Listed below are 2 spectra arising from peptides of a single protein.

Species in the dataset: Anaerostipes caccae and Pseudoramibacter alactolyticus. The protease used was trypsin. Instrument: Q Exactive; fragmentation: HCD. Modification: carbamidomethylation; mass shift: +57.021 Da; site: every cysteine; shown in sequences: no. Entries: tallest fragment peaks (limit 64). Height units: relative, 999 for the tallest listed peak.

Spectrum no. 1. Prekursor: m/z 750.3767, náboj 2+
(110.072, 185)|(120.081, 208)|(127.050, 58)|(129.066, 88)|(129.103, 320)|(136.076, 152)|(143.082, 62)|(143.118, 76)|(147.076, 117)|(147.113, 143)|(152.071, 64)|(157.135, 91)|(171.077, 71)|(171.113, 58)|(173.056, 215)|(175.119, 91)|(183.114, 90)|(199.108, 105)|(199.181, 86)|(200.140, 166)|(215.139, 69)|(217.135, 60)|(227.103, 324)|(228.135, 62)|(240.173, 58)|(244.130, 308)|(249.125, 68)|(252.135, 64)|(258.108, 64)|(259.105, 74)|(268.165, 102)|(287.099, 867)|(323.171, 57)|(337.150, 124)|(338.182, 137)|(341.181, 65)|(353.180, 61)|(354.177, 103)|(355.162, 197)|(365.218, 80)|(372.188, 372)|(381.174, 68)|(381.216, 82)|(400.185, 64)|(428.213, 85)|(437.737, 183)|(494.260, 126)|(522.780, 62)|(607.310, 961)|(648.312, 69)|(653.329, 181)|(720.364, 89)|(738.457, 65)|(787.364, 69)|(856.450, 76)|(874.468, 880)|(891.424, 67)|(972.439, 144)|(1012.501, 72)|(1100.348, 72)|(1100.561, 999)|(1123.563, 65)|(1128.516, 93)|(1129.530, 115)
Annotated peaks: 147.113 -> y1 +K | 381.216 -> y3 +SF | 607.310 -> y5 +PE | 874.468 -> y8 +PGI | 437.737 -> y8++ | 1100.561 -> y10 +PE | 173.056 -> b2 +GD | 287.099 -> b3 +N | 400.185 -> b4 +I | 129.103 -> y1-H2O | 856.450 -> y8-H2O | 259.105 -> a3 | 372.188 -> a4 | 143.118 -> GI-CO internal | 171.113 -> GI internal | 199.108 -> PE-CO internal | 200.140 -> NI-CO internal | 227.103 -> PE internal | 228.135 -> NI internal | 268.165 -> PGI internal | 365.218 -> PGIP internal | 494.260 -> PEPGI internal | 120.081 -> immonium F
First choice: GDNIPEPGIPESFK
Probability: 0.99
Not ruled out: none close

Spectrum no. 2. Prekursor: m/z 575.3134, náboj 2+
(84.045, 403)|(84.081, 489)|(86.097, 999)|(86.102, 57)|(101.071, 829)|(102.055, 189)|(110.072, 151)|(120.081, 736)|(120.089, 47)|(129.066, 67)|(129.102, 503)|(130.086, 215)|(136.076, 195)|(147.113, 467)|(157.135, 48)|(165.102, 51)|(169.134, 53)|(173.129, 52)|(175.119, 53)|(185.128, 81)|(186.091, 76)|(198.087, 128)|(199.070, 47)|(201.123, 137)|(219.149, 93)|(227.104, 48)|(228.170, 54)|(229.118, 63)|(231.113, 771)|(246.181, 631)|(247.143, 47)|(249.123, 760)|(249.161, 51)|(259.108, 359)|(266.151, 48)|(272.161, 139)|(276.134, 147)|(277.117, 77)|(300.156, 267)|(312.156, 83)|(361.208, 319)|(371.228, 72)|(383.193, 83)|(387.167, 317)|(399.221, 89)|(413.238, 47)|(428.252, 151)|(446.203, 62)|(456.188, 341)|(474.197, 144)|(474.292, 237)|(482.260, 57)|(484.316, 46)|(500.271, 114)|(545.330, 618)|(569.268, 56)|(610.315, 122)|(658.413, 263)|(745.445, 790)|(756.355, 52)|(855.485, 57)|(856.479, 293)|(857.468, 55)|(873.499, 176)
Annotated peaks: 147.113 -> y1 +K | 246.181 -> y2 +V | 361.208 -> y3 +D | 474.292 -> y4 +L | 545.330 -> y5 +A | 658.413 -> y6 +L | 745.445 -> y7 +S | 873.499 -> y8 +Q | 277.117 -> b2 +EF | 129.102 -> y1-H2O | 130.086 -> y1-NH3 | 228.170 -> y2-H2O | 855.485 -> y8-H2O | 856.479 -> y8-NH3 | 428.252 -> y8-H2O++ | 259.108 -> b2-H2O | 387.167 -> b3-H2O | 474.197 -> b4-H2O | 102.055 -> a1 | 249.123 -> a2 | 157.135 -> LA-CO internal | 173.129 -> SL-CO internal | 185.128 -> LA internal | 201.123 -> SL internal | 229.118 -> LD internal | 272.161 -> SLA internal | 276.134 -> FQ internal | 300.156 -> ALD internal | 399.221 -> ALDV internal | 413.238 -> LALD internal | 84.045 -> immonium E-H2O | 84.081 -> immonium K-NH3 | 86.097 -> immonium L/I | 101.071 -> immonium Q | 120.081 -> immonium F
First choice: EFQSLALDVK
Probability: 0.99
Not ruled out: none close

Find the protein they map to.
DNA-directed RNA polymerase subunit beta (rpoB, B0MHE5, Anaerostipes caccae).

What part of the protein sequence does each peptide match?
GDNIPEPGIPESFK (1210-1223), EFQSLALDVK (1228-1237).

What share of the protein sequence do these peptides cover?
The protein has 1300 residues and they cover 24 of them (2%).